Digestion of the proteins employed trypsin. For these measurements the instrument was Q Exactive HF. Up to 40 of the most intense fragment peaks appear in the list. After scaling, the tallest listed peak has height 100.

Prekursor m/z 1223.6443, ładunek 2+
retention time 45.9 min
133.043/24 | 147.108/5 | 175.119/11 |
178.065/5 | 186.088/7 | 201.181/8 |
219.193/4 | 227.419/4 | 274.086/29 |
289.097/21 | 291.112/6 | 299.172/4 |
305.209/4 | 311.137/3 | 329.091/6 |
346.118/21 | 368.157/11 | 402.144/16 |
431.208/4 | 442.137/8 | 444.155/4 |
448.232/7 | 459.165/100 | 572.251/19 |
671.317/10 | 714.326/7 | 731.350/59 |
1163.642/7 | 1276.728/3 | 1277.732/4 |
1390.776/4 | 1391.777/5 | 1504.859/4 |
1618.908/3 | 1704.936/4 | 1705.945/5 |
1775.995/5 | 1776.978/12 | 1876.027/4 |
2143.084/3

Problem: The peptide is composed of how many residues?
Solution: 19 residues.

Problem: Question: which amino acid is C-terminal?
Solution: Residue: arginine (R).

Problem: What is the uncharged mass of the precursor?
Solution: Mass (neutral) 2445.274 Da, computed as (m/z − 1.00728) × 2.

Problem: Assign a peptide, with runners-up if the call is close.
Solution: [Acetyl]-AC[Carbamidomethyl]QGLVASNLNLK[iTRAQ8plex]PGEC[Carbamidomethyl]LR
Match confidence: confident, 99%

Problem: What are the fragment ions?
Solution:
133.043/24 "C(cam) immonium" | 147.108/5 "unassigned" | 175.119/11 "y1" |
178.065/5 "unassigned" | 186.088/7 "QG internal" | 201.181/8 "unassigned" |
219.193/4 "unassigned" | 227.419/4 "unassigned" | 274.086/29 "b2" |
289.097/21 "C[Carbamidomethyl]Q internal" | 291.112/6 "unassigned" | 299.172/4 "QGL internal" |
305.209/4 "unassigned" | 311.137/3 "unassigned" | 329.091/6 "unassigned" |
346.118/21 "C[Carbamidomethyl]QG internal" | 368.157/11 "unassigned" | 402.144/16 "b3" |
431.208/4 "y3-NH3" | 442.137/8 "b4-NH3" | 444.155/4 "PGEC[Carbamidomethyl] internal" |
448.232/7 "y3" | 459.165/100 "b4" | 572.251/19 "b5" |
671.317/10 "b6" | 714.326/7 "y6-NH3" | 731.350/59 "y6" |
1163.642/7 "y7" | 1276.728/3 "y8" | 1277.732/4 "y8 isotope" |
1390.776/4 "y9" | 1391.777/5 "y9 isotope" | 1504.859/4 "unassigned" |
1618.908/3 "unassigned" | 1704.936/4 "y12" | 1705.945/5 "y12 isotope" |
1775.995/5 "unassigned" | 1776.978/12 "unassigned" | 1876.027/4 "unassigned" |
2143.084/3 "unassigned"

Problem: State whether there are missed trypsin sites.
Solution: No.

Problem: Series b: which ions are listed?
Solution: b2, b3, b4, b5 and b6.